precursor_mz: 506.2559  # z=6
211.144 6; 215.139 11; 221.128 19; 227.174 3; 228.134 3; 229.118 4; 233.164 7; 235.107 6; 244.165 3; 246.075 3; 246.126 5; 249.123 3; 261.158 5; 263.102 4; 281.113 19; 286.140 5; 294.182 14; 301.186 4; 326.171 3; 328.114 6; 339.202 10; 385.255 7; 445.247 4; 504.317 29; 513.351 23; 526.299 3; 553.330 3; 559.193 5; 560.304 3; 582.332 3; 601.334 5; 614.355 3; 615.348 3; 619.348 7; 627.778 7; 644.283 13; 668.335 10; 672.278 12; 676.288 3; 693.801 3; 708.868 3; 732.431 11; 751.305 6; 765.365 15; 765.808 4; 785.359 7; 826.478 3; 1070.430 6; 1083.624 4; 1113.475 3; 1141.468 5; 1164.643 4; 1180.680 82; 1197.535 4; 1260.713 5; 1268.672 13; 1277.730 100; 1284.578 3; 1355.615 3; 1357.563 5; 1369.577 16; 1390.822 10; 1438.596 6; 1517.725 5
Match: DGSASGTTLLEALDC[+57.0215]ILPPTRPTDKPLR, carrying a calcium ion in place of two protons (+37.947 Da) at an undetermined site
Posterior probability: 40%
Peak identities:
| m/z | ion |
|---|---|
| 385.255 | y3 |
| 513.351 | y4 |
| 826.478 | y7 |
| 1083.624 | y9 |
| 1180.680 | y10 |
| 1277.730 | y11 |
| 1390.822 | y12 |
| 1070.430 | b11 |
| 1141.468 | b12 |
| 1369.577 | b14 |
| 582.332 | y10-NH3²⁺ |
| 1113.475 | a12 |
| 211.144 | internal-LP |
| 215.139 | internal-TL |
| 227.174 | internal-LL |
| 229.118 | internal-LD |
| 668.335 | internal-PTRPTD |

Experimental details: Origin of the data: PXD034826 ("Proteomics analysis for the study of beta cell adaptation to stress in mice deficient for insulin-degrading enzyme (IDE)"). Sample origin: Mus musculus. Experimental condition: strain: NOD; material: pancreatic islets. Peptides were generated by digestion with trypsin. These spectra were measured on timsTOF. Processing: isotope clusters collapsed and converted to charge 1; other peaks left as measured.